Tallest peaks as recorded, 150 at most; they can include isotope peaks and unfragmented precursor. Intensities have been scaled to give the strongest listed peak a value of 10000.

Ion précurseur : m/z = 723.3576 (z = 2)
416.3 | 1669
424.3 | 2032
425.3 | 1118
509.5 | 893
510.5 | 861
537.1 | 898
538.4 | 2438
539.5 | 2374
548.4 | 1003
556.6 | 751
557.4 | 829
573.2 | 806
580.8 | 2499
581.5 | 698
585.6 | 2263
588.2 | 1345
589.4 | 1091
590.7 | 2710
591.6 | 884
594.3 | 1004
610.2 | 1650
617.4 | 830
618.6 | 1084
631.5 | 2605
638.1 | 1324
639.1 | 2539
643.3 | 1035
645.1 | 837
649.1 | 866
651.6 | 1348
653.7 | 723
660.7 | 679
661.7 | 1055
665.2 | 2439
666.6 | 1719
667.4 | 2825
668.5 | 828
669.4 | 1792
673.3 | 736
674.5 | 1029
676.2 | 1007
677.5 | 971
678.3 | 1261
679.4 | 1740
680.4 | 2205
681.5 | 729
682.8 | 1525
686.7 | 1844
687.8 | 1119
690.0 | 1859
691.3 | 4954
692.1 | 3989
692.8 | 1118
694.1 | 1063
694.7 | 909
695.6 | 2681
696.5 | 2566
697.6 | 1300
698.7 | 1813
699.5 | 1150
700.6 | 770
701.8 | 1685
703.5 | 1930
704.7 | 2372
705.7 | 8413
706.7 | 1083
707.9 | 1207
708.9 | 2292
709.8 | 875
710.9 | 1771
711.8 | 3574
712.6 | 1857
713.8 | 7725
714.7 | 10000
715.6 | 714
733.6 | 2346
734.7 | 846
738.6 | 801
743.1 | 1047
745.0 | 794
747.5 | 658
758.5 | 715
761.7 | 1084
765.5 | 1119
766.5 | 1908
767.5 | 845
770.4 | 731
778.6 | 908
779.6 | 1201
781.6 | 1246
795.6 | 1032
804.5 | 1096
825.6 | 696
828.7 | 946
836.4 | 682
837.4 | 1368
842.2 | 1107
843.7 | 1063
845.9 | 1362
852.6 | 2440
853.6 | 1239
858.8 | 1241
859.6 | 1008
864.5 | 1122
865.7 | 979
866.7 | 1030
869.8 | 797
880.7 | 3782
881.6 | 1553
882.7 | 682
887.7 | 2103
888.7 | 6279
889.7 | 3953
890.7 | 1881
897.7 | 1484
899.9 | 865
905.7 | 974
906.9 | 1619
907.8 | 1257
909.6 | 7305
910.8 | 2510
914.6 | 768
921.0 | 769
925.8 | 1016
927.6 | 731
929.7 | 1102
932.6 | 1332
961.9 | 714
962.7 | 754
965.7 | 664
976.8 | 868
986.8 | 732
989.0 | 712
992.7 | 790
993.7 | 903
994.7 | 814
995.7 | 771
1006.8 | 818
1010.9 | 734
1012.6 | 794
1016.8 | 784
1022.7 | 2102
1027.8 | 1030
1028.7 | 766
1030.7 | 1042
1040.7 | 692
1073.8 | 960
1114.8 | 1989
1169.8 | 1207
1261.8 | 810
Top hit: LYFIGGGAGAGSTM[Oxidation]K (prob. 99%)
Mods: oxidation on M14
Monoisotopic mass: 1444.7021 Da
Mass error: -1.0 ppm
Share of listed intensity explained: 17%
Stretches of unproven order: L1-Y2, A10-K15
Peak assignments: 667.4 is y7; 738.6 is y8; 795.6 is y9; 852.6 is y10; 909.6 is y11; 1022.7 is y12; 1169.8 is y13; 424.3 is b3; 594.3 is b5; 651.6 is b6; 779.6 is b8; 836.4 is b9; 509.5 is a4; 714.7 is parent-H2O²⁺; 668.5 is y7 iso1; 853.6 is y10 iso1; 910.8 is y11 iso1

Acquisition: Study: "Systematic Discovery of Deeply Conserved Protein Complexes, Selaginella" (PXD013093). Organism: Selaginella moellendorffii. Recorded for this sample: run type: fraction series; material: green tissue; extract: native protein extract, size exclusion chromatography; fraction: SEC fraction 06. The protease here was trypsin. Spectrometer: Orbitrap Fusion Lumos. Expect fragment mass errors of up to 0.5 m/z.